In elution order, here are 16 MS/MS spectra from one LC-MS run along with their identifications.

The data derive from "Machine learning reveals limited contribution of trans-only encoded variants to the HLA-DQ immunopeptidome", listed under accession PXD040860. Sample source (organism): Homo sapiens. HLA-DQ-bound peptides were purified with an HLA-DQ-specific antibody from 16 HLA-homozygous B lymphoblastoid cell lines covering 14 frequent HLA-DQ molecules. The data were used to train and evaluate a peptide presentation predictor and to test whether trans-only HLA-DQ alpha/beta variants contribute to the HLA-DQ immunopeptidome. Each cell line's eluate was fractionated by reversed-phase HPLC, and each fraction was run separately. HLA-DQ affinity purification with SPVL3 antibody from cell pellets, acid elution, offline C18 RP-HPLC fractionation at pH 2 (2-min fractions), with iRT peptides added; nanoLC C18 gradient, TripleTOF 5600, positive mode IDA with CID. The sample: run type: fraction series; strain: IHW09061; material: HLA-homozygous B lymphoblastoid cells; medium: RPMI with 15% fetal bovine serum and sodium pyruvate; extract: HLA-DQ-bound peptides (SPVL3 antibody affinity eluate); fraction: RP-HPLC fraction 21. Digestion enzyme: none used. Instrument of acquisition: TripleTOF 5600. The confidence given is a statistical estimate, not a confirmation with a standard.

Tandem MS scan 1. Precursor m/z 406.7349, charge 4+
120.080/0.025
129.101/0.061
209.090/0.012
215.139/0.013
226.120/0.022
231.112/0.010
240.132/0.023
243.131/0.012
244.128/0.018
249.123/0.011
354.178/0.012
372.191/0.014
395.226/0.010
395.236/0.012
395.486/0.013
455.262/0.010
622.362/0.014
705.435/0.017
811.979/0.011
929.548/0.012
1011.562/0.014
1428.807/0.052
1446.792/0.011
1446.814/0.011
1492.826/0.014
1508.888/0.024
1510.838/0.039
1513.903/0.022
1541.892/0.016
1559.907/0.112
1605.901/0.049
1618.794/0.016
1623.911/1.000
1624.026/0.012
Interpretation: DKQKLEFLKKSM[+15.9949]L (90%)
Modified residues: oxidation on M12
Calculated monoisotopic mass: 1622.9066 Da
Precursor error: +2.4 ppm
Explained intensity: 68%
Matched peaks:
mz,ion
1623.911,prec
120.080,F immonium
1508.888,y12
226.120,b2-H2O
244.128,b2
372.191,b3
1011.562,y8
1492.826,b12
622.362,y5
215.139,y2-CH4SO
354.178,b3-H2O

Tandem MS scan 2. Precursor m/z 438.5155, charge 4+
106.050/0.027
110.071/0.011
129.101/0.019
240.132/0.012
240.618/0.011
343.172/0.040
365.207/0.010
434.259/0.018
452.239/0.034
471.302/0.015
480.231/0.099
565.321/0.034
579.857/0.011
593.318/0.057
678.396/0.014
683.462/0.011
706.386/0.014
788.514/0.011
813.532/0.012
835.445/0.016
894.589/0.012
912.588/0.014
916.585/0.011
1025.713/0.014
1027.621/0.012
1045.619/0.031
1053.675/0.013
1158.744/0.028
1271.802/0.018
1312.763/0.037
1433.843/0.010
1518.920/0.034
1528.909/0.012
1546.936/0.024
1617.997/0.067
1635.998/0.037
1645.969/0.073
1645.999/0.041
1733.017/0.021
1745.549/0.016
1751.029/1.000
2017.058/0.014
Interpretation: DARHLIEKSVRKIVS (99%)
Modified residues: none
Calculated monoisotopic mass: 1750.0214 Da
Precursor error: +6.6 ppm
Explained intensity: 87%
Matched peaks:
mz,ion
1751.029,prec
480.231,b4
1617.997,y14-H2O
593.318,b5
1645.999,b14
343.172,b3
1635.998,y14
565.321,a5
1518.920,a13
452.239,a4
1045.619,y9
1158.744,y10
106.050,y1
1546.936,b13
1271.802,y11
434.259,prec-NH3 4+
835.445,b7
471.302,KSVR internal
706.386,b6
678.396,a6
1027.621,y9-H2O
1528.909,b13-H2O
240.618,b4 2+
683.462,y6-H2O
916.585,y8
788.514,y7
110.071,H immonium
579.857,y10 2+
1433.843,b12
365.207,ARH internal

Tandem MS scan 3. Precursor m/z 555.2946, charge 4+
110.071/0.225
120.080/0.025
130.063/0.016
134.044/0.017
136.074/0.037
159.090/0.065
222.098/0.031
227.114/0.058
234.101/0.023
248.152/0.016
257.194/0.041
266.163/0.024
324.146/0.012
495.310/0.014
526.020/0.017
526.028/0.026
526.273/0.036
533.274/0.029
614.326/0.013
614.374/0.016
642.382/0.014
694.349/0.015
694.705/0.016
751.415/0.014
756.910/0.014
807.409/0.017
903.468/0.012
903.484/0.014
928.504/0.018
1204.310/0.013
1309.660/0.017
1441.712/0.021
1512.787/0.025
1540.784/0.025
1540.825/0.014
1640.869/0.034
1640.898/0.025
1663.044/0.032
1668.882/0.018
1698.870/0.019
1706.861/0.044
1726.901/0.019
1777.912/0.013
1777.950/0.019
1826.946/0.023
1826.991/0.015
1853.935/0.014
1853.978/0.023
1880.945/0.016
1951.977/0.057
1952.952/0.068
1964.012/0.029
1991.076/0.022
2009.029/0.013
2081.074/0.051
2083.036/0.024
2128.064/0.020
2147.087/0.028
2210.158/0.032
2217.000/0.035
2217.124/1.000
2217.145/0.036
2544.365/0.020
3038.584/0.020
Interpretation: HKLTRDQWEDRIQVWHA (99%)
Modified residues: none
Calculated monoisotopic mass: 2217.1192 Da
Precursor error: +13.6 ppm
Explained intensity: 23%
Matched peaks:
mz,ion
110.071,H immonium
1952.952,y15
159.090,W immonium
227.114,y2
2081.074,y16
1706.861,b13
533.274,b8 2+
266.163,b2
1309.660,b10
248.152,b2-H2O
694.349,y16 3+
751.415,b6
903.468,b14 2+

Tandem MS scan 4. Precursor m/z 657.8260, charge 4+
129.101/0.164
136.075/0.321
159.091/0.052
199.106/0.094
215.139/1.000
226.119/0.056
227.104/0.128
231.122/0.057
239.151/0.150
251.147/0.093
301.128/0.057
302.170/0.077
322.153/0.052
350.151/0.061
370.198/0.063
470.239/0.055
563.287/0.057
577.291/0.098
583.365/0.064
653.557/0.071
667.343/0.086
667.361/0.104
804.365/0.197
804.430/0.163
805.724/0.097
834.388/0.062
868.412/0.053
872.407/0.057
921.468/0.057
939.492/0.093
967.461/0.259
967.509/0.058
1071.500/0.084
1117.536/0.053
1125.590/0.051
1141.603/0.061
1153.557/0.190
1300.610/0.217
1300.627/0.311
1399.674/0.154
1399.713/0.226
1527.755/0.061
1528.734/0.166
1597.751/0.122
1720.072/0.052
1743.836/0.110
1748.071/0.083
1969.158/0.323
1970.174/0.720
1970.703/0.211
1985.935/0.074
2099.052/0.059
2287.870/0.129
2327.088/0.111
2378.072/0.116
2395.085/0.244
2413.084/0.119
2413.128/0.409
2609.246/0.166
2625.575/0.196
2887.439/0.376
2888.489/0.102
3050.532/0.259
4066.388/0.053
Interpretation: GSGSKHLHYWFVESQKDPENSPV (90%)
Modified residues: none
Calculated monoisotopic mass: 2627.2405 Da
Precursor error: +13.1 ppm
Explained intensity: 36%
Matched peaks:
mz,ion
215.139,y2
136.075,Y immonium
1300.627,b11
967.461,b9
1153.557,b10
1528.734,b13
804.430,b8
1399.674,b12
1597.751,b14-H2O
2327.088,b20
1743.836,b15
667.361,b7
577.291,b10 2+
939.492,a9
302.170,y3
653.557,prec-NH3 4+
872.407,b15 2+
868.412,y8-NH3
159.091,W immonium

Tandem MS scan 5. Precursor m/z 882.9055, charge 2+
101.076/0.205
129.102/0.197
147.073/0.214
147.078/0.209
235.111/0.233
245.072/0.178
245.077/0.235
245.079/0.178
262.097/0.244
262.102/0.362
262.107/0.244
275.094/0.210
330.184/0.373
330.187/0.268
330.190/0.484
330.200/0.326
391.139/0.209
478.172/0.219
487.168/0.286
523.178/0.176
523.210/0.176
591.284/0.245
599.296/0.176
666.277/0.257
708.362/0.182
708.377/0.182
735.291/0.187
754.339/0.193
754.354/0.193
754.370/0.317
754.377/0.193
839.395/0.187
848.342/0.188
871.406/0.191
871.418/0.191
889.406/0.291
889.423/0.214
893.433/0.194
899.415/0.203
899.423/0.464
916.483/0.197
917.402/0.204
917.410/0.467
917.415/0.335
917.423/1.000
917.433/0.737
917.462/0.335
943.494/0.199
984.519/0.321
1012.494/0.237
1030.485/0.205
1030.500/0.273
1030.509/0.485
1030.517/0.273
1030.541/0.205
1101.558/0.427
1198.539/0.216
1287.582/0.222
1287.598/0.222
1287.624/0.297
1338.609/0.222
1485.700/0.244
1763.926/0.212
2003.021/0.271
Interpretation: HPINEYYIADASEDQ (99%)
Modified residues: none
Calculated monoisotopic mass: 1763.7639 Da
Precursor error: +18.5 ppm
Explained intensity: 30%
Matched peaks:
mz,ion
330.190,b3-H2O
1101.558,b9
262.102,y2
917.415,b7
1030.500,b8
591.284,b5
1485.700,b13-H2O
1012.494,b8-H2O
245.077,y2-NH3
235.111,b2
1287.598,b11
478.172,y4
1198.539,b10-H2O
889.423,a7
391.139,y3
147.078,y1
899.415,b7-H2O
754.354,b6
848.342,y8
735.291,y7

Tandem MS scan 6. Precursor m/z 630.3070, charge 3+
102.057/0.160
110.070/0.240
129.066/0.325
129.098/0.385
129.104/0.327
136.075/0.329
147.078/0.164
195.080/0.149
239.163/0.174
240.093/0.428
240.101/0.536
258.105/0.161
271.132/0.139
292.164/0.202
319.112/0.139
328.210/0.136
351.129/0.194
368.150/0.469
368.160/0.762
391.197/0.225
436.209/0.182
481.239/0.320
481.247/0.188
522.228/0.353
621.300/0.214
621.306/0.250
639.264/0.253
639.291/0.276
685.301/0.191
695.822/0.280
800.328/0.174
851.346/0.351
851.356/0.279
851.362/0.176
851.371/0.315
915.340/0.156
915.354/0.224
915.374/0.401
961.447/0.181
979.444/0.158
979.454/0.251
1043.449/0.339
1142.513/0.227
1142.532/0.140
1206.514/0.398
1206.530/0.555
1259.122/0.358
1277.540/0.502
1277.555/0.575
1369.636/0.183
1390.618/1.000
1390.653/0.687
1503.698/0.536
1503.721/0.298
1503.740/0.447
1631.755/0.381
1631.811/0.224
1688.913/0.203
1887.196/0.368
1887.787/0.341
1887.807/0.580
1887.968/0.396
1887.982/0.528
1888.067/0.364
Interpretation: EQQILAYKDDFM[+15.9949]SER (99%)
Modified residues: oxidation on M12
Calculated monoisotopic mass: 1887.8673 Da
Precursor error: +16.9 ppm
Explained intensity: 35%
Matched peaks:
mz,ion
1390.618,y11
368.160,b3-H2O
240.101,b2-H2O
1277.540,y10
1206.514,y9
522.228,y8 2+
1043.449,y8
136.075,Y immonium
481.239,b4-H2O
1503.721,y12
695.822,y11 2+
851.356,y7-CH4SO
979.454,y8-CH4SO
1142.513,y9-CH4SO
391.197,y3
915.354,y7
621.300,y5-CH4SO
685.301,y5
800.328,y6
258.105,b2
102.057,a1

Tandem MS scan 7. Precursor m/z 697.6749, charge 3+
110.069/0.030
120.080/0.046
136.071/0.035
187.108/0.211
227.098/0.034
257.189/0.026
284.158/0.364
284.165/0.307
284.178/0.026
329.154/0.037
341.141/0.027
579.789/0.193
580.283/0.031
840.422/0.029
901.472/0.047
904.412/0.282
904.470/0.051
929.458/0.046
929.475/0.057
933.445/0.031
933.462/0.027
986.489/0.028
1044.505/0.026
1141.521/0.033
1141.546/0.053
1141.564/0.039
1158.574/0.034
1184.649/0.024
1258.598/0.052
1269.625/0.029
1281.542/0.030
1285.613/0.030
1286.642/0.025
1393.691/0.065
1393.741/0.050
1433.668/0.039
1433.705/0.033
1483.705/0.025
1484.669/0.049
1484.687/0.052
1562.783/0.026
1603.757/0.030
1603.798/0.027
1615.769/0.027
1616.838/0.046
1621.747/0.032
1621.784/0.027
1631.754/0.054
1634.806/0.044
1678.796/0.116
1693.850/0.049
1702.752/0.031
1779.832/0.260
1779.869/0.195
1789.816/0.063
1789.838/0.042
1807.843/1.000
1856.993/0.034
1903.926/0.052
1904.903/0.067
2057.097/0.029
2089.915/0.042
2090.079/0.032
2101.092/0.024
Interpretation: GRDLNRSFPDQFSTGEPPA (90%)
Modified residues: none
Calculated monoisotopic mass: 2089.9817 Da
Precursor error: +10.1 ppm
Explained intensity: 61%
Matched peaks:
mz,ion
1807.843,b16
284.158,y3
904.412,b16 2+
1779.832,a16
187.108,y2
579.789,b10 2+
1678.796,b15
1904.903,b17
1789.816,b16-H2O
1631.754,y15-H2O
1141.546,b10-NH3
120.080,F immonium
929.458,b8-NH3
329.154,b3
1158.574,b10
1433.705,b12
933.445,y9
580.283,b10 2+ isotope
1603.757,b14-H2O
1269.625,b11-NH3
1621.784,b14
1286.642,b11

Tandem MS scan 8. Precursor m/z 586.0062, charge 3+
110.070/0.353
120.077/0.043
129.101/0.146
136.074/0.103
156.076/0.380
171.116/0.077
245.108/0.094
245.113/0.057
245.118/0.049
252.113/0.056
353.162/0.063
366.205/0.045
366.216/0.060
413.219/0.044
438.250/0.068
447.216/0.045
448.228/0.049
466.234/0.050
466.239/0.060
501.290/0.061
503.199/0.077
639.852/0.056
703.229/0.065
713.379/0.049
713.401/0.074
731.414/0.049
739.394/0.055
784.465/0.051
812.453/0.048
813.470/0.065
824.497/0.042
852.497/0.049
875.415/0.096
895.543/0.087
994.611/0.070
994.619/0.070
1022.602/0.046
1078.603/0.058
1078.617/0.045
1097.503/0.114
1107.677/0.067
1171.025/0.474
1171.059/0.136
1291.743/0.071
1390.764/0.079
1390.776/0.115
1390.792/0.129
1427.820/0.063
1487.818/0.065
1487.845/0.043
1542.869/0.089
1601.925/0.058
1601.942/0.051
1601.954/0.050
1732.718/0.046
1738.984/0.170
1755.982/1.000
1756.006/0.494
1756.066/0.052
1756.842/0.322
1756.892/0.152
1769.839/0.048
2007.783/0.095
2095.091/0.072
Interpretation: ITNHLVAIDRSGLPLH (90%)
Modified residues: none
Calculated monoisotopic mass: 1754.9792 Da
Precursor error: +10.0 ppm
Explained intensity: 33%
Matched peaks:
mz,ion
1755.982,prec
156.076,y1
110.070,H immonium
1390.776,b13
438.250,a4
813.470,y15-NH3 2+
1427.820,y13
366.216,y3
466.239,b4
1078.603,y10
731.414,b7-H2O
448.228,b4-H2O
1487.845,b14

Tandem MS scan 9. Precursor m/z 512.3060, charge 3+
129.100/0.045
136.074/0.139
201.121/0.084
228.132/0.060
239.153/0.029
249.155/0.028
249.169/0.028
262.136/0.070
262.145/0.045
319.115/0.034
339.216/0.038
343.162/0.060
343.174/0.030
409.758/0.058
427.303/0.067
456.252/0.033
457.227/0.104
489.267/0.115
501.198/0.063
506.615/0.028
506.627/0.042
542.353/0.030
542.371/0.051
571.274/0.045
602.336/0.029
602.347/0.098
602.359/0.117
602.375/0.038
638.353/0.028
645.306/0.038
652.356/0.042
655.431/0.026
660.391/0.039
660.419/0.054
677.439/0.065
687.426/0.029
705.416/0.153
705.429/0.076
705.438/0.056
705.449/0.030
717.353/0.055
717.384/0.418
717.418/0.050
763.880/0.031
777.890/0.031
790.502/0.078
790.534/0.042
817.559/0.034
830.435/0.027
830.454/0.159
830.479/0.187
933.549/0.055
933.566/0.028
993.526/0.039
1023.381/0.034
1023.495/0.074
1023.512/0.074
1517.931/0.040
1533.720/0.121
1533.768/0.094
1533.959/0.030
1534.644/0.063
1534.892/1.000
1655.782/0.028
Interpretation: KKLTAYLDLNLDK (99%)
Modified residues: none
Calculated monoisotopic mass: 1533.8766 Da
Precursor error: +12.7 ppm
Explained intensity: 51%
Matched peaks:
mz,ion
1534.892,prec
717.384,y6
830.454,y7
136.074,Y immonium
489.267,y4
602.347,y5
705.429,b6
262.136,y2
677.439,a6
343.162,DLN internal
409.758,b7 2+
933.549,b8
542.371,b5
129.100,b2 2+
506.627,prec-NH3 3+
993.526,y8
456.252,LDLN internal
687.426,b6-H2O

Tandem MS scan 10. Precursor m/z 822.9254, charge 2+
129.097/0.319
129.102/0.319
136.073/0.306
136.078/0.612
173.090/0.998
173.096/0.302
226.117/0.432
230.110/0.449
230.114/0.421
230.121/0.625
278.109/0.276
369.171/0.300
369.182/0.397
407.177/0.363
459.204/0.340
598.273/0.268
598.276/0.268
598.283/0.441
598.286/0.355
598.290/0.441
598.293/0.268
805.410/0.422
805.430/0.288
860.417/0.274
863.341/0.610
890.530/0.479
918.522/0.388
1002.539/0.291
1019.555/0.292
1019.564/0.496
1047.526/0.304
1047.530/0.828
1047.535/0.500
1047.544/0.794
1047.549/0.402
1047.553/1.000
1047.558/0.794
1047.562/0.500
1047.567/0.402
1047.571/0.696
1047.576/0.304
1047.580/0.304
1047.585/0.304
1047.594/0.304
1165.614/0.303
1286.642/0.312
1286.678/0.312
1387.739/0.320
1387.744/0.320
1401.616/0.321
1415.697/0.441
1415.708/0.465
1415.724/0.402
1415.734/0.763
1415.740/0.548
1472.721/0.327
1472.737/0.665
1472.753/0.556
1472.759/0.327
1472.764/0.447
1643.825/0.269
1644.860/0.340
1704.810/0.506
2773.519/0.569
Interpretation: RAELAYTLEPAAEGPG (90%)
Modified residues: none
Calculated monoisotopic mass: 1643.8155 Da
Precursor error: +12.6 ppm
Explained intensity: 20%
Matched peaks:
mz,ion
173.090,y2
1472.737,b14
136.078,Y immonium
598.283,y7
230.114,y3
1415.724,b13
1047.549,b9
918.522,b8
1387.739,a13
1286.678,b12
1019.555,a9
805.430,b7

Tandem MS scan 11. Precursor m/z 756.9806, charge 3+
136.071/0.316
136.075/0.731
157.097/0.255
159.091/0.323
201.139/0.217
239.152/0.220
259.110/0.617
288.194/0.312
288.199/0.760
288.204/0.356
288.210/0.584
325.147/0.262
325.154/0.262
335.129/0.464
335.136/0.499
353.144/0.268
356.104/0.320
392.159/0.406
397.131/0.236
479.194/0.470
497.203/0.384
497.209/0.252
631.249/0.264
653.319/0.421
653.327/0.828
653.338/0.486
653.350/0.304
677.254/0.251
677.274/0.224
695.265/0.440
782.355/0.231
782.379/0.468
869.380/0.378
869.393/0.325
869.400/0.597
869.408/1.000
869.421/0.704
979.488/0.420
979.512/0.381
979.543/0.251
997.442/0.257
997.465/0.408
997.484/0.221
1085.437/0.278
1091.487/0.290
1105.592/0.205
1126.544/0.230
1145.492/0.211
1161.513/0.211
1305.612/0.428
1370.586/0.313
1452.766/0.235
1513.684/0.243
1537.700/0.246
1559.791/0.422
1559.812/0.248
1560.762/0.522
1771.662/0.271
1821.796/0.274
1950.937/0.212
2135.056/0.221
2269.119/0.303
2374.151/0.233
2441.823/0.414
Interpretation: [-17.0265]-QGPSGSSEWEDEQSEYSDIR (90%)
Modified residues: cyclisation to pyroglutamate on the N-terminus
Calculated monoisotopic mass: 2267.9091 Da
Precursor error: +4.8 ppm
Explained intensity: 30%
Matched peaks:
mz,ion
653.327,y5
136.075,Y immonium
869.400,y7
335.136,b4-H2O
479.194,b6-H2O
782.379,y6
695.265,b8-H2O
997.465,y8
392.159,b5-H2O
497.203,b6
288.204,y2
159.091,W immonium
1370.586,y11
353.144,b4
325.154,a4
677.274,y11-NH3 2+

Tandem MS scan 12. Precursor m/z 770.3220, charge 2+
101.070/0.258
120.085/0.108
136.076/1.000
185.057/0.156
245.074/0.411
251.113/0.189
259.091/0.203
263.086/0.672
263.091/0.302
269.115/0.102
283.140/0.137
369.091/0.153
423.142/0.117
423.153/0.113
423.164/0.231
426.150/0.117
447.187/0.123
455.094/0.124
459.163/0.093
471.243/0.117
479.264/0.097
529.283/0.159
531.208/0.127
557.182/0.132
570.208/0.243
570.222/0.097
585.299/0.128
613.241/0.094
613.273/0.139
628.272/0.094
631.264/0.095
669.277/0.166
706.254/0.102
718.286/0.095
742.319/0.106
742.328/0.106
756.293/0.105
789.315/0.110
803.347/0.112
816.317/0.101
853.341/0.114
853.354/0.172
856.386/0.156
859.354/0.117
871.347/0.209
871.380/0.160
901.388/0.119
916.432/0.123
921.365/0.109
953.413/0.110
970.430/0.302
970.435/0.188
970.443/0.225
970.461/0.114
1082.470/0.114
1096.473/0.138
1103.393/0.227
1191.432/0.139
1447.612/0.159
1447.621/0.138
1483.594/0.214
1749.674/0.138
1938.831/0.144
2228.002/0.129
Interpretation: NPASGWEEVSGYDE (99%)
Modified residues: none
Calculated monoisotopic mass: 1538.6161 Da
Precursor error: +8.6 ppm
Explained intensity: 38%
Matched peaks:
mz,ion
136.076,Y immonium
263.086,y2
245.074,y2-H2O
970.430,b9
570.208,y5
871.347,b8
853.354,b8-H2O
669.277,y6
613.273,b6
1096.473,b11-H2O
283.140,b3
426.150,y3
423.153,SGYD internal
953.413,b9-NH3
742.319,b7
628.272,PASGWE internal

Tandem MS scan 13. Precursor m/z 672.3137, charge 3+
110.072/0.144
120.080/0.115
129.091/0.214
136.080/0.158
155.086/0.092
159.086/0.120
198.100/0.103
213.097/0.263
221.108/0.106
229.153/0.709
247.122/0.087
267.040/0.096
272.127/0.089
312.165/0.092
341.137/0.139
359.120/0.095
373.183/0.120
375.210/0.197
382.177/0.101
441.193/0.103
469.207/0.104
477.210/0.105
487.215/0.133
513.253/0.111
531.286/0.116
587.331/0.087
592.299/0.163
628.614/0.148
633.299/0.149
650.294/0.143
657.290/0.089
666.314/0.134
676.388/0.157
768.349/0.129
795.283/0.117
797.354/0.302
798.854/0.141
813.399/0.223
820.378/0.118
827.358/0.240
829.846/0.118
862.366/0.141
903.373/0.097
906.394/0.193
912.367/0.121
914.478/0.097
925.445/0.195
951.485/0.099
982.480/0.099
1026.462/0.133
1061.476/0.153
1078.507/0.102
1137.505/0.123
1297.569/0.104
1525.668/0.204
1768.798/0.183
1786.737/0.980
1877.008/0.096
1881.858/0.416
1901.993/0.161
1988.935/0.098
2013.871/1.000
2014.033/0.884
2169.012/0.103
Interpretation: DLDKHMGDLNGEEADKLD (90%)
Modified residues: none
Calculated monoisotopic mass: 2013.8949 Da
Precursor error: +12.1 ppm
Explained intensity: 27%
Matched peaks:
mz,ion
1786.737,y16
1881.858,b17
797.354,b7
827.358,y15-H2O 2+
1525.668,b14
375.210,y3
1768.798,b16
110.072,H immonium
666.314,prec-H2O 3+
487.215,y9-NH3 2+
912.367,b8
513.253,b9 2+
247.122,y2

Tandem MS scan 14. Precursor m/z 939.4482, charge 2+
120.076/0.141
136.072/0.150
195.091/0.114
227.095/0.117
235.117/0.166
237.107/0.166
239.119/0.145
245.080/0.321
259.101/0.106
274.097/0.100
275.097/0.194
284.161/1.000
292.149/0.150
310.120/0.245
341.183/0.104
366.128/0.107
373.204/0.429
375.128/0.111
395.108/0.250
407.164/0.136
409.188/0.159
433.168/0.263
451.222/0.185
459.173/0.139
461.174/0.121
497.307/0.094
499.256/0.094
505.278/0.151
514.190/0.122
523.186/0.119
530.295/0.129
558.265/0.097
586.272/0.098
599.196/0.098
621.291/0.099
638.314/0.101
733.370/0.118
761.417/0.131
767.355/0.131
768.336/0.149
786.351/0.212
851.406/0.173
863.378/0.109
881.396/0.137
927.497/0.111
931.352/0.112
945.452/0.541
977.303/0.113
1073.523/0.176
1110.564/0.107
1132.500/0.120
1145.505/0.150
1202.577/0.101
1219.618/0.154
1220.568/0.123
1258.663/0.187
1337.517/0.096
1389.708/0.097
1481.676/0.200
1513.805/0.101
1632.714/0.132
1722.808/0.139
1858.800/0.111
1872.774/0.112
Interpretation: DLNRSFPDQFSTGEPPA (99%)
Modified residues: none
Calculated monoisotopic mass: 1876.8592 Da
Precursor error: +12.1 ppm
Explained intensity: 26%
Matched peaks:
mz,ion
284.161,y3
945.452,b8
1073.523,b9
1145.505,y11
768.336,y14 2+
1632.714,y15-NH3
1220.568,b10
733.370,b6
1202.577,b10-H2O
586.272,b5
499.256,b4

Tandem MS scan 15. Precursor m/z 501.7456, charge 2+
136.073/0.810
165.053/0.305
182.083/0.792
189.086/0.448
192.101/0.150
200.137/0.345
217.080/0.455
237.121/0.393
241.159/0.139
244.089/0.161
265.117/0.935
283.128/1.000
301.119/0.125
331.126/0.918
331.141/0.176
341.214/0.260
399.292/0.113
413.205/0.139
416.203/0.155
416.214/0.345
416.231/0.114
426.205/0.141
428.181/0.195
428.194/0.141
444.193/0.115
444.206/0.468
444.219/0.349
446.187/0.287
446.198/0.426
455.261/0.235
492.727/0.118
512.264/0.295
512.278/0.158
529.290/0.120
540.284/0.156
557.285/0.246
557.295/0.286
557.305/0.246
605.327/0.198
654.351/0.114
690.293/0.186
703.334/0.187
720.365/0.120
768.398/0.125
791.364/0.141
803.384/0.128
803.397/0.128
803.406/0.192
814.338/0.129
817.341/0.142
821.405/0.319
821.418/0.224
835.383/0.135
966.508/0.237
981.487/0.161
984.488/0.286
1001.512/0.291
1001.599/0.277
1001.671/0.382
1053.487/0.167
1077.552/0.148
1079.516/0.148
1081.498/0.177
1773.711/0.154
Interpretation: SENLIYTY (99%)
Modified residues: none
Calculated monoisotopic mass: 1001.4706 Da
Precursor error: +6.0 ppm
Explained intensity: 51%
Matched peaks:
mz,ion
283.128,y2
265.117,y2-H2O
331.126,b3
136.073,Y immonium
182.083,y1
444.206,b4
217.080,b2
189.086,a2
416.214,a4
821.405,b7
446.187,y3
557.295,b5
341.214,NLI internal
428.181,y3-H2O
703.334,b6-NH3
244.089,EN internal
540.284,b5-NH3
426.205,b4-H2O
803.397,b7-H2O
768.398,y6-H2O
720.365,b6
492.727,prec-H2O 2+
654.351,y5-H2O

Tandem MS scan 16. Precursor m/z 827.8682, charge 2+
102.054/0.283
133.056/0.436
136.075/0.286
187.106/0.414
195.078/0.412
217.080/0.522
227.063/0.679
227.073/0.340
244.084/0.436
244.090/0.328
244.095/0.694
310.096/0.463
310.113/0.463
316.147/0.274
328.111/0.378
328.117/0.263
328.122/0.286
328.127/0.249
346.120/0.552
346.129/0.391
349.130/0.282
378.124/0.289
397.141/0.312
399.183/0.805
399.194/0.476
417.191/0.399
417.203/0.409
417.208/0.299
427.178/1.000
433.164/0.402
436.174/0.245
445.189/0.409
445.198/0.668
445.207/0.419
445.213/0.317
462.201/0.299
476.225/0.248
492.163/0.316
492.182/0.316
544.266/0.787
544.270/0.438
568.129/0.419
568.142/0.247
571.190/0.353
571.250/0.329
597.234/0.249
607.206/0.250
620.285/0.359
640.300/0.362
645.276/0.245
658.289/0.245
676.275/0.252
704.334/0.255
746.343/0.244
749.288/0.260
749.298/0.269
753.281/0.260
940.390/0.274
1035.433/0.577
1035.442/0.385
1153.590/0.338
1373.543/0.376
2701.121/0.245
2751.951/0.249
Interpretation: ETDVVNFDDIASSEN (99%)
Modified residues: none
Calculated monoisotopic mass: 1653.7006 Da
Precursor error: +12.8 ppm
Explained intensity: 32%
Matched peaks:
mz,ion
427.178,b4-H2O
544.266,b5
244.095,y2-H2O
1035.433,b9
346.120,b3
133.056,y1
445.189,b4
417.191,a4
328.111,b3-H2O
640.300,b6-H2O
620.285,y6
492.163,NFDD internal
378.124,FDD internal
102.054,a1
349.130,y3
316.147,TDV internal
658.289,b6
436.174,y4